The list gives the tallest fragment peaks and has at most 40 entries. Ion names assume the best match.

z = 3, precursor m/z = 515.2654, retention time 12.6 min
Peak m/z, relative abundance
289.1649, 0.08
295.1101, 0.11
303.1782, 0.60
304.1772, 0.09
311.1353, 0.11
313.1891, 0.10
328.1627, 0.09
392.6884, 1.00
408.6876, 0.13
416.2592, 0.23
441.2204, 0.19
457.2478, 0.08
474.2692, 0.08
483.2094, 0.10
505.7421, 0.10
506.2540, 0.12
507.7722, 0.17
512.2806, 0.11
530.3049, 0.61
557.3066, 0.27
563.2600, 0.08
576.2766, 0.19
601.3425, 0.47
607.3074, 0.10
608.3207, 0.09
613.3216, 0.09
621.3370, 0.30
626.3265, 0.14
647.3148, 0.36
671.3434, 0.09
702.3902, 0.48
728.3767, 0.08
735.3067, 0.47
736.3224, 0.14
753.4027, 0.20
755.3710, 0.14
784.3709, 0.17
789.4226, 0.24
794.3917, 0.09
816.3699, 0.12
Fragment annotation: 303.18 (y(3) +GAR); 416.26 (y(4) +I); 530.30 (y(5) +N); 601.34 (y(6) +A); 702.39 (y(7) +T); 789.42 (y(8) +S); 313.19 (b(3) +IAQ); 512.28 (b(5) +QA); 626.33 (b(6) +N); 755.37 (b(7) +E); 608.32 (b(6)-H2O); 328.16 (int. AQQ)
Putative peptide: IAQQANESTANIGAR
Posterior probability: 0.99
Not ruled out: -
Modified residues: none | Molecular formula: C62H106N22O24 | Precursor error: -0.4 ppm | Explained intensity: 39% | Cleavages seen: 9 of 14 | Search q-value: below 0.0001 | Source protein: ATP-dependent protease ATPase subunit HslU (hslU, Q1D801) | Order not fixed by the main ion series: I1-Q3, Q4-A5, G13-R15

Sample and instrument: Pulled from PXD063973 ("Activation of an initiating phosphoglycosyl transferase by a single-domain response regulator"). organism=Myxococcus xanthus DK 1622. Conditions of this sample: strain: DK1622 background; material: cells. Cleaved with trypsin. Spectra were acquired by HCD fragmentation; the instrument was Orbitrap Exploris 480.